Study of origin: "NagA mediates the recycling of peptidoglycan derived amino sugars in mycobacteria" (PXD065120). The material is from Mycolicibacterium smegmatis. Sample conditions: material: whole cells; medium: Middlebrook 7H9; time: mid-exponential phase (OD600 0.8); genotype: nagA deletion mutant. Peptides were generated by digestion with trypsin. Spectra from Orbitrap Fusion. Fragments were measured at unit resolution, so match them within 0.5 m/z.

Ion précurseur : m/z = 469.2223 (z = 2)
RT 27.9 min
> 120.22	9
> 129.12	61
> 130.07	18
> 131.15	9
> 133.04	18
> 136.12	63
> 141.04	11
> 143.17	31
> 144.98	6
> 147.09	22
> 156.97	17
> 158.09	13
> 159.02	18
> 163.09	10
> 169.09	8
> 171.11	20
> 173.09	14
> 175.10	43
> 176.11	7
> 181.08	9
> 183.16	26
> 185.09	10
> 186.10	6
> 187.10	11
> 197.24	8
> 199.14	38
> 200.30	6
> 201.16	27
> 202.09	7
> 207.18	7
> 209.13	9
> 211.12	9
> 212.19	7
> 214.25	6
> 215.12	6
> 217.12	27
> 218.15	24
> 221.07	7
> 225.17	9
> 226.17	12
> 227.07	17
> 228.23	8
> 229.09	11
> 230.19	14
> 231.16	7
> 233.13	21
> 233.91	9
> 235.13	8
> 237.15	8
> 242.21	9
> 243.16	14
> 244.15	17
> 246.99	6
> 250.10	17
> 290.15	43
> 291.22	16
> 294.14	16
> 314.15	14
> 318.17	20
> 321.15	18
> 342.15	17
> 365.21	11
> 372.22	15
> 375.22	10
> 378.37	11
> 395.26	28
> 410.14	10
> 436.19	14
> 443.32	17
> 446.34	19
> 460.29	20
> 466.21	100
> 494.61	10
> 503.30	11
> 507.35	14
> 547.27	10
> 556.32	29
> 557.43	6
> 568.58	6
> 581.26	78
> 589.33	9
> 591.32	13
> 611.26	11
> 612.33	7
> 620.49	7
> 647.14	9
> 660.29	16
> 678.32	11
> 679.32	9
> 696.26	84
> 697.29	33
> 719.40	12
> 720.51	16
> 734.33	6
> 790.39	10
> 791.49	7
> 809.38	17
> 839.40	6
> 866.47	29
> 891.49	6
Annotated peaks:
y1 +R 175.10
y3 +GY 395.26
y4 +A 466.21
y5 +D 581.26
y6 +D 696.26
y7 +L 809.38
y8 +G 866.47
b2 +AG 129.12
b3 +L 242.21
y2-17 321.15
y6-18 678.32
a3 214.25
precursor-18^2+ 460.29
Y immonium 136.12
y6 M+1 697.29
Potential peptides: {"AGLDDAGYR": "99%"}
Elemental formula: C39H60N12O15
Mass error: -0.1 ppm
Explained intensity: 35%
Bond coverage: 7 of 8
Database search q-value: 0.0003
Source protein: Glucose-6-phosphate 1-dehydrogenase (zwf, A0QP90)
Protein's organism: Mycolicibacterium smegmatis
Precursor neutral mass: 936.430 Da